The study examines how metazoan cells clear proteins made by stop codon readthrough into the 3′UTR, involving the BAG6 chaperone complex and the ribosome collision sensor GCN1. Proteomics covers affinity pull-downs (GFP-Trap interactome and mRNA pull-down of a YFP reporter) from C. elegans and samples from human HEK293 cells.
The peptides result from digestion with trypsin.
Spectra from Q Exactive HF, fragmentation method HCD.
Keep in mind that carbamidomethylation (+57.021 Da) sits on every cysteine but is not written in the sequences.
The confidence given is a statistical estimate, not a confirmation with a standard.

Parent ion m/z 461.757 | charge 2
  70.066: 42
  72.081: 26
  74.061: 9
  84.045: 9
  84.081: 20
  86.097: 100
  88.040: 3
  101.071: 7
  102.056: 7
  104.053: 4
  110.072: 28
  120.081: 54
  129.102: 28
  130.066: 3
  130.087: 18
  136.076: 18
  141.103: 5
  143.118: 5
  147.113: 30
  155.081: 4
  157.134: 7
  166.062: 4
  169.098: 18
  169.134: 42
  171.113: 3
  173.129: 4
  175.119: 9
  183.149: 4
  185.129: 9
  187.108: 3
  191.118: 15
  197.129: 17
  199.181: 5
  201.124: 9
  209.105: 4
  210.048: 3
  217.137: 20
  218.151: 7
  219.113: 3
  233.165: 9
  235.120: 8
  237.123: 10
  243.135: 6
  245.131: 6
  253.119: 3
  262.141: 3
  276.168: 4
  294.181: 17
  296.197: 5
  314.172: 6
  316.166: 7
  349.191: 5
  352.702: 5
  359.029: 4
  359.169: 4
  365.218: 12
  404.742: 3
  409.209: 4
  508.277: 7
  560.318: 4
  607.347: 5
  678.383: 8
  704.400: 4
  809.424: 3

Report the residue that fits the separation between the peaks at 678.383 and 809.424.
The spacing of 131.041 matches methionine (M), whose residue mass is 131.040.

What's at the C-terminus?
K = lysine.

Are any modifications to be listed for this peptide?
No modifications to list.

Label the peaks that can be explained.
147.11 is y1, 218.15 is y2, 365.22 is y3, 607.35 is y5, 678.38 is y6, 809.42 is y7, 245.13 is b2, 316.17 is b3, 129.10 is y1-H2O, 130.09 is y1-NH3, 201.12 is y2-NH3, 217.14 is a2, 314.17 is ALE internal, 84.05 is imm E-H2O, 84.08 is imm K-NH3, 86.10 is imm L/I, 102.06 is imm E, 104.05 is imm M, 120.08 is imm F

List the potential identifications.
1. LMALEFAK (0.98)